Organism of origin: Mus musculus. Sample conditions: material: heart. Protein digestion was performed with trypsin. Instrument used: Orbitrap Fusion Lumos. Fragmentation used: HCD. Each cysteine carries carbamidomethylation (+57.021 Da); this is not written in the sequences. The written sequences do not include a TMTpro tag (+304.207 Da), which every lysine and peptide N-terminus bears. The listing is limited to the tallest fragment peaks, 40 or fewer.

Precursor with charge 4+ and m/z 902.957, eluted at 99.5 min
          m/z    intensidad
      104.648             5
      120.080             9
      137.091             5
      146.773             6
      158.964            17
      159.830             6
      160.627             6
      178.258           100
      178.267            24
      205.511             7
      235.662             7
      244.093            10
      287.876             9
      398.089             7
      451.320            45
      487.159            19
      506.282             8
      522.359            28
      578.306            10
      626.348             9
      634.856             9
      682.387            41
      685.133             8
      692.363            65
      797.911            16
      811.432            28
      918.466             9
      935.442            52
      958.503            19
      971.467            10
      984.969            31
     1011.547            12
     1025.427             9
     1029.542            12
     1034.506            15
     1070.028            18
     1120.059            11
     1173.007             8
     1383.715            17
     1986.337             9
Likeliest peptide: TGNPSHIGSIDPNCDVVAVVQDAFECAK (prob. 0.99)
Chemical formula: C142[13C]14H248N38[15N]4O51S2
Calculated monoisotopic mass: 3607.7896 Da
Matched intensity: 63%
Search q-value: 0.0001
Organism: Mus musculus
Precursor neutral mass: 3607.799 Da
Residues the ladder does not order: T1-I7, G8-S9, P12-N13, C14-D15, V19-D22
Identified fragments:
120.08,imm(F)
244.09,internal-QD
451.32,y_1+
487.16,internal-DPNC
506.28,b_7++
522.36,y_2+
578.31,b_9++
634.86,b_10++
682.39,y_3+
692.36,b_11++
797.91,b_13++
811.43,y_4+
935.44,b_15++
958.50,y_5+
984.97,b_16++
1011.55,b_7+
1029.54,y_6+
1034.51,b_17++
1070.03,b_18++
1383.72,b_11+